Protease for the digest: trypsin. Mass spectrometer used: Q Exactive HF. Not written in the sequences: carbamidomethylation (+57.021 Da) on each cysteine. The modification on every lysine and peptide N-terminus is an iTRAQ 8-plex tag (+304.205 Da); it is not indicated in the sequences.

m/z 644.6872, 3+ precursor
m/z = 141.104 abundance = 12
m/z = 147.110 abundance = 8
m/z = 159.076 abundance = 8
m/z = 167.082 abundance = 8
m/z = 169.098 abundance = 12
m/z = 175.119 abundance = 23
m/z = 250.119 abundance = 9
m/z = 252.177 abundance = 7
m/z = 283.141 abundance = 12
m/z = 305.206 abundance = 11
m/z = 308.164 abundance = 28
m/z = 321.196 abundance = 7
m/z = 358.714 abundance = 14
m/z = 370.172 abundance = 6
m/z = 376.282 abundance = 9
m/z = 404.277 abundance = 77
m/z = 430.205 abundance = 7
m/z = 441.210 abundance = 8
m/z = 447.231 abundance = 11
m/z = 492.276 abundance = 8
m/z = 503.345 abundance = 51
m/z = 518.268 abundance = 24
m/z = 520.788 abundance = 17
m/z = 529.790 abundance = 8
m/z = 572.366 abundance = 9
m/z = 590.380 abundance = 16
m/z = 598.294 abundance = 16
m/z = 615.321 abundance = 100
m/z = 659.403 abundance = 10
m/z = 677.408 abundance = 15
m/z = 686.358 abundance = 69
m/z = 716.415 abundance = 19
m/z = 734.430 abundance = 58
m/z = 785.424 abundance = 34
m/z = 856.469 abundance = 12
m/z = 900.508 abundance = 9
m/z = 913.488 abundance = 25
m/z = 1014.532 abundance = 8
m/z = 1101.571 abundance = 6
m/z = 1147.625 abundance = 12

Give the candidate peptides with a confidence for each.
VVSSGPSTGAVAPANSAR (near certain)

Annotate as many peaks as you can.
internal TG at 159.08, internal AP at 169.10, y1 at 175.12, internal PAN at 283.14, y6^2 at 308.16, internal PANS at 370.17, a1 at 376.28, b1 at 404.28, y4-NH3 at 430.21, internal PANSA at 441.21, y4 at 447.23, b2 at 503.35, y5 at 518.27, b3-H2O at 572.37, b3 at 590.38, y6-NH3 at 598.29, y6 at 615.32, b4-H2O at 659.40, b4 at 677.41, y7 at 686.36, b5-H2O at 716.42, b5 at 734.43, y8 at 785.42, y9 at 856.47, b7-H2O at 900.51, y10 at 913.49, y11 at 1014.53, y12 at 1101.57, b10 at 1147.63

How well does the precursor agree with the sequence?
Theoretical m/z 644.6866; mass error +1.0 ppm.

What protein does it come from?
PDZ and LIM domain 5 (PDLIM5, A0A452DY60), residues 381 to 398 (other genes whose proteins hold it: 1).